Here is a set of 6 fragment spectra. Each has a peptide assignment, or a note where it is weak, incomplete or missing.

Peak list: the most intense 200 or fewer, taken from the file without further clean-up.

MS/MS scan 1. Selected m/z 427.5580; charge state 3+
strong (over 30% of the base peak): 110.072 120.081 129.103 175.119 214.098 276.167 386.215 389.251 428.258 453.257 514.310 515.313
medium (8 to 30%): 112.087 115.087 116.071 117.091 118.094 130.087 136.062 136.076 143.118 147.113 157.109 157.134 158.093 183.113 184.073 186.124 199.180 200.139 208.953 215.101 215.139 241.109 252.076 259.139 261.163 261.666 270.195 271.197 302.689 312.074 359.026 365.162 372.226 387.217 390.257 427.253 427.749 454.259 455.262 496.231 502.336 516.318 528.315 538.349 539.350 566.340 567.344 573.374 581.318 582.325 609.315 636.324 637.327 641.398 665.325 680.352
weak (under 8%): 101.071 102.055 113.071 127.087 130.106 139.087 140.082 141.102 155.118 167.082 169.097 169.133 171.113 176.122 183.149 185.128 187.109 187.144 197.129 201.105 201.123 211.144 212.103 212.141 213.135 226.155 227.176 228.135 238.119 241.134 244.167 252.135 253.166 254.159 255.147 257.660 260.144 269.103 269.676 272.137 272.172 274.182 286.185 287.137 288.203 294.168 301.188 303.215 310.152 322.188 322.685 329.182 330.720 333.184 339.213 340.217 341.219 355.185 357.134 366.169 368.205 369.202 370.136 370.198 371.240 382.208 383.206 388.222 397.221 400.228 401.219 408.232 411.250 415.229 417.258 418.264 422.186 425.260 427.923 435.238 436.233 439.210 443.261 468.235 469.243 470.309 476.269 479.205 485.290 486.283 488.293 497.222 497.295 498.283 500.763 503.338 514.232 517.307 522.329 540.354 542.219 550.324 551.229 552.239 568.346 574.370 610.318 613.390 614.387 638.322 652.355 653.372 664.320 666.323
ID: unassigned

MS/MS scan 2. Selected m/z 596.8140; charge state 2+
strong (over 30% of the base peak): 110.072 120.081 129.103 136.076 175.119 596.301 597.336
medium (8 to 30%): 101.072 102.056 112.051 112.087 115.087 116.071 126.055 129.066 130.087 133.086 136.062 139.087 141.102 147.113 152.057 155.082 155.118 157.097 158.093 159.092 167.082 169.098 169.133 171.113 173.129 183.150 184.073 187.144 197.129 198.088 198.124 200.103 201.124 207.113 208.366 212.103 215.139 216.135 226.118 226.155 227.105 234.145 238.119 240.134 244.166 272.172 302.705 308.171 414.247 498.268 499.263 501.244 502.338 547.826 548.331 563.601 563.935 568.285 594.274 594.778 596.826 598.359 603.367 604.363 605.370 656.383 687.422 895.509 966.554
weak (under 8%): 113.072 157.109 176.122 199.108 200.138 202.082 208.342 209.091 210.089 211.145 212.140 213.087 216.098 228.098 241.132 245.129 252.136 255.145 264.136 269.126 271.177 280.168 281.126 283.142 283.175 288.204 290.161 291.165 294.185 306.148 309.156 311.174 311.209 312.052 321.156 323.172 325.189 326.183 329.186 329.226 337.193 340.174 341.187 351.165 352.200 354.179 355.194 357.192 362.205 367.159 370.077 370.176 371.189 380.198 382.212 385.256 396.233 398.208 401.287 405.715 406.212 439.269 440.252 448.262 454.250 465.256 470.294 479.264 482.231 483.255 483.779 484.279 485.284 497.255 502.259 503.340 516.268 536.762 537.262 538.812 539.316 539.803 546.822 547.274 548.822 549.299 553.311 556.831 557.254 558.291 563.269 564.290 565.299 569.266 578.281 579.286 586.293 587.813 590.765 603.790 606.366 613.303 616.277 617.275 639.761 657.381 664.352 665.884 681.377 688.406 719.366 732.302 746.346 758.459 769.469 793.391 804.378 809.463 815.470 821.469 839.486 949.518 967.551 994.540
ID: KAGS(+79.97)INKPAAR
Posterior probability: 0.80
Next best: something else (prob. 0.20)
Fragment ions: 175.119: y1, 414.247: y4, 656.383: y6, 769.469: y7, 497.255: y9^2, 200.138: b2, 269.126: b5^2, 157.109: y1-H2O, 158.093: y1-NH3, 895.509: y9-H3PO4, 448.262: y9-H3PO4^2, 966.554: y10-H3PO4, 483.779: y10-H3PO4^2, 240.134: b3-NH3, 326.183: b4-H3PO4, 439.269: b5-H3PO4, 553.311: b6-H3PO4, 501.244: b10-NH3^2, 547.826: precursor-H3PO4^2, 587.813: precursor-H2O^2, 112.087: immonium R-NH3, 176.122: y1 M+1, 484.279: y10-H3PO4^2 M+1, 548.331: precursor-H3PO4^2 M+1, 657.381: y6 M+1, 967.551: y10-H3PO4 M+1

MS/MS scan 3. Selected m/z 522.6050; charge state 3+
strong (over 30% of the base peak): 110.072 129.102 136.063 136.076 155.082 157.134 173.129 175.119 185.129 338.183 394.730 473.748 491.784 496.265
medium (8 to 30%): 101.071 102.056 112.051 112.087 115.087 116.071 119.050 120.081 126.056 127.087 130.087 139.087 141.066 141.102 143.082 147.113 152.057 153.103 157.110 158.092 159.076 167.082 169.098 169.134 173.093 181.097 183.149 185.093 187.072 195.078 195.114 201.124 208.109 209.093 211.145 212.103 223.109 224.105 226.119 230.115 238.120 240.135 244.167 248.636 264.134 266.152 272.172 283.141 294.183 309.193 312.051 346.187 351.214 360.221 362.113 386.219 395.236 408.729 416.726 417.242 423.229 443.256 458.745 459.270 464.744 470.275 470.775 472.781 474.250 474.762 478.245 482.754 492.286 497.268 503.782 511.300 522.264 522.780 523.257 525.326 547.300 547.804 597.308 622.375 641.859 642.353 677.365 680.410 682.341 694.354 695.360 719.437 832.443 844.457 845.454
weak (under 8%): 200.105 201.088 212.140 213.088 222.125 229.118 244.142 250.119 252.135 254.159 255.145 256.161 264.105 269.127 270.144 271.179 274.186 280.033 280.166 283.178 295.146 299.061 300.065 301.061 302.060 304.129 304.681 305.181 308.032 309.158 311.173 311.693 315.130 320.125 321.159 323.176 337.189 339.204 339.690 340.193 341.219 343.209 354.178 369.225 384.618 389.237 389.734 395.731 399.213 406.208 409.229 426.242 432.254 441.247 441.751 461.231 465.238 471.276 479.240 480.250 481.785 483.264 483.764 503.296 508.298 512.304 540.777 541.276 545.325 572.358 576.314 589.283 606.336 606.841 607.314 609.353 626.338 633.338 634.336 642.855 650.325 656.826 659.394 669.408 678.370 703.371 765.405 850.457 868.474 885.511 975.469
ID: unidentified

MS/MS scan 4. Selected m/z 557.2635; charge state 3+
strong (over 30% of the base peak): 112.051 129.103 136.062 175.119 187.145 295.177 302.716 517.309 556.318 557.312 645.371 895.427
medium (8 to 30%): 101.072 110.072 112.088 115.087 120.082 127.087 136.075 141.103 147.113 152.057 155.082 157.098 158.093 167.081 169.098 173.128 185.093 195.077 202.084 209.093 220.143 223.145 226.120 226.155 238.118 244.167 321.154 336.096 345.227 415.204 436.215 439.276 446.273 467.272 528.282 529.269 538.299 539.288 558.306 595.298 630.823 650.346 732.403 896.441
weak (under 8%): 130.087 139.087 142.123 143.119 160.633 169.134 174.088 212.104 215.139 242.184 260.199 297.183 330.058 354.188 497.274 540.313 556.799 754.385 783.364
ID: not identified

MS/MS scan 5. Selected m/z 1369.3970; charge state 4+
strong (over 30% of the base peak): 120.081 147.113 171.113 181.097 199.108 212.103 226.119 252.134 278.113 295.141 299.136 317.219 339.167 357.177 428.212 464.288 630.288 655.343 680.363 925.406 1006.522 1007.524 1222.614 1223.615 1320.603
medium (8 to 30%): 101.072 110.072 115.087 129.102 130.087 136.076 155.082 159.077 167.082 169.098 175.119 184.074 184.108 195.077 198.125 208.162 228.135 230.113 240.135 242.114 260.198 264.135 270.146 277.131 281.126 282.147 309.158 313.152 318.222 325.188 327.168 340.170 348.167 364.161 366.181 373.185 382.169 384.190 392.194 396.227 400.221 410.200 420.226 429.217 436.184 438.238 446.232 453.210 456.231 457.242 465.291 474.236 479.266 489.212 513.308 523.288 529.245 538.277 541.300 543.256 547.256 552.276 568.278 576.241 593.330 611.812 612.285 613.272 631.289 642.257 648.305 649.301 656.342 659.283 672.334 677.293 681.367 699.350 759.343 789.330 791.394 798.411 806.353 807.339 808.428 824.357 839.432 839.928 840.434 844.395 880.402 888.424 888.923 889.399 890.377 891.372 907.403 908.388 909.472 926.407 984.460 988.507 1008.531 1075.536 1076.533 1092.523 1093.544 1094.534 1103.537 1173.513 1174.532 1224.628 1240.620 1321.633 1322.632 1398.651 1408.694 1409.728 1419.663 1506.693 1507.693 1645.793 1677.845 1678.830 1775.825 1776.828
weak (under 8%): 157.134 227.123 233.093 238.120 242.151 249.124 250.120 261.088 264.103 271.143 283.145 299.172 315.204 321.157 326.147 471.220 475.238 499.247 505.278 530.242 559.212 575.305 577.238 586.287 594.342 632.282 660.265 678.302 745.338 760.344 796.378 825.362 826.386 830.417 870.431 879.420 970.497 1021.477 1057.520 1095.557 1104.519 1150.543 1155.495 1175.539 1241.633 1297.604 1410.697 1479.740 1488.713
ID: no confident match

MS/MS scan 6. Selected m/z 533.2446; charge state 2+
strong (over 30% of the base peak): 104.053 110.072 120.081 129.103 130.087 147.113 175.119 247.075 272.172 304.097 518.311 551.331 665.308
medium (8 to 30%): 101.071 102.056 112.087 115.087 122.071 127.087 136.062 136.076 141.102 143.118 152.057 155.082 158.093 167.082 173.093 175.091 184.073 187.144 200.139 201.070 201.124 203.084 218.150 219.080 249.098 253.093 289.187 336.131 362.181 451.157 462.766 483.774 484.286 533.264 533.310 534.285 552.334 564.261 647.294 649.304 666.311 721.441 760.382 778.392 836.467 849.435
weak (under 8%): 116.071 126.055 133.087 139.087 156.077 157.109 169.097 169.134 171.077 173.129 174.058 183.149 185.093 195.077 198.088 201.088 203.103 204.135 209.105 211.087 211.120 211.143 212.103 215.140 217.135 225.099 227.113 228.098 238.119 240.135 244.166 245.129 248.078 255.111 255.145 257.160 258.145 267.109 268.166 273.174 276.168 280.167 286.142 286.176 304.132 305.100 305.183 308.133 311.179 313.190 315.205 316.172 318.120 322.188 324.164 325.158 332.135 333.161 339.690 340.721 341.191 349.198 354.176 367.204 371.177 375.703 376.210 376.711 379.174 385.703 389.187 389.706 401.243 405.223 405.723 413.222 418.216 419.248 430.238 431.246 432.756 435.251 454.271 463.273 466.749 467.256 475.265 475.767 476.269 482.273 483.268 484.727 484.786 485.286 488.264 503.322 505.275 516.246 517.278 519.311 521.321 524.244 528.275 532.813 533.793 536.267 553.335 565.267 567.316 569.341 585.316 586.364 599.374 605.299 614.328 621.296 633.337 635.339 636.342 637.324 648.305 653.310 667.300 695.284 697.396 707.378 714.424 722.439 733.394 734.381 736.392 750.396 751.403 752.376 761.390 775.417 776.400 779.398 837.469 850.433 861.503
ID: no peptide assigned

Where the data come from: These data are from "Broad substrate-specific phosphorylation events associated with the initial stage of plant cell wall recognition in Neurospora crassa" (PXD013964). Derived from Neurospora crassa. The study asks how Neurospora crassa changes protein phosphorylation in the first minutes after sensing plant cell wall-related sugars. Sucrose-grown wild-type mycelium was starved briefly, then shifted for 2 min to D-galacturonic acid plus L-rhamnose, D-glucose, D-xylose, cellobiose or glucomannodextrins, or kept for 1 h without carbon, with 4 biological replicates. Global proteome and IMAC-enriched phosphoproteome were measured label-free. The digestion used trypsin. Source instrument: Q Exactive.